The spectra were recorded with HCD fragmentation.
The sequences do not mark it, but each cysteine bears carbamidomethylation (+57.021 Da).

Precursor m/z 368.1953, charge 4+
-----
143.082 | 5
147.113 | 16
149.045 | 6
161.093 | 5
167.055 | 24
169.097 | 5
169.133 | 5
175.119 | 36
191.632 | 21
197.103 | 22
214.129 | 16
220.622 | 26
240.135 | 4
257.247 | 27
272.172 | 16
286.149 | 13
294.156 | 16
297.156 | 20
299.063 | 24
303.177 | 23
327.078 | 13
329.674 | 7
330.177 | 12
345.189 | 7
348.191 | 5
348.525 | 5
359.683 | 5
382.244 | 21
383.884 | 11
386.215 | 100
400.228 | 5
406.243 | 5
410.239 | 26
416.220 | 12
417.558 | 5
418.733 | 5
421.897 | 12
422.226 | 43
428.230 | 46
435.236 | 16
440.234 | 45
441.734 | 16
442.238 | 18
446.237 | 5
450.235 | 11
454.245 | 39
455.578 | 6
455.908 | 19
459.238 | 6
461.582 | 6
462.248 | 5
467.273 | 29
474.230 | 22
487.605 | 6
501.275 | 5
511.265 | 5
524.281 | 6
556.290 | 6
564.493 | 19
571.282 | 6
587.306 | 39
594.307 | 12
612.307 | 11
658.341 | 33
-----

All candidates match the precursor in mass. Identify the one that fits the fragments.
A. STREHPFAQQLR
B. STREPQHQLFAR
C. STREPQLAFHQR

STREPQLAFHQR (C). b and y ion matches: 4 for A, 7 for B and 15 for C.

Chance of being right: 0.99
Labelled peaks: y1 (175.119), y2 (303.177), y3 (440.234), y3 2+ (220.622), y4 (587.306), y4 2+ (294.156), y5 (658.341), y5 2+ (329.674), y6 2+ (386.215), y11 3+ (461.582), b3 (345.189), b4 (474.230), b5 (571.282), b5 2+ (286.149), b8 2+ (442.238), y3-H2O (422.226), y7-NH3 2+ (441.734), a2 (161.093), a4 (446.237), int. PQLA (410.239), int. REPQ (511.265)